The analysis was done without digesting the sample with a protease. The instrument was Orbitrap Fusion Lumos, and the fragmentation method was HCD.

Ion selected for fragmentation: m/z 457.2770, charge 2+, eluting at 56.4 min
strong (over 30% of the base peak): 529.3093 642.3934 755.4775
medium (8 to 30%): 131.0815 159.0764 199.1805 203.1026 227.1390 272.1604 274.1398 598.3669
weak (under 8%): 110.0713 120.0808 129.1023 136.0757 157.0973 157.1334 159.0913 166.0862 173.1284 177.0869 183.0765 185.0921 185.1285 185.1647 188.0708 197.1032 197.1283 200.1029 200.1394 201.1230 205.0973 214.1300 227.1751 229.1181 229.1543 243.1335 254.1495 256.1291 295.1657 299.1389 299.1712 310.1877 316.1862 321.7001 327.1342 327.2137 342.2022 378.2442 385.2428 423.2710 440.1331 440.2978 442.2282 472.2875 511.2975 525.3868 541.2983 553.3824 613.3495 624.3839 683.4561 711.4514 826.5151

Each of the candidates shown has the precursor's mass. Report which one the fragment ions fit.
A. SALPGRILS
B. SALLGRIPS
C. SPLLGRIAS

Pick B, SALLGRIPS. Matched b and y ions: 7 for A, 14 for B and 4 for C.

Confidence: 99%
Peaks accounted for: 131.0815 a2, 157.1334 int(AL-CO), 159.0764 b2, 185.0921 y2-H2O, 185.1285 int(AL), 199.1805 int(LL-CO), 203.1026 y2, 214.1300 int(GR), 227.1751 int(LL), 254.1495 b3-H2O, 272.1604 b3, 316.1862 y3, 321.7001 y6++, 327.2137 int(LGR), 378.2442 y7++, 385.2428 b4, 440.2978 int(LLGR), 472.2875 y4, 511.2975 y5-H2O, 529.3093 y5, 598.3669 b6, 624.3839 y6-H2O, 642.3934 y6, 683.4561 a7, 711.4514 b7, 755.4775 y7, 826.5151 y8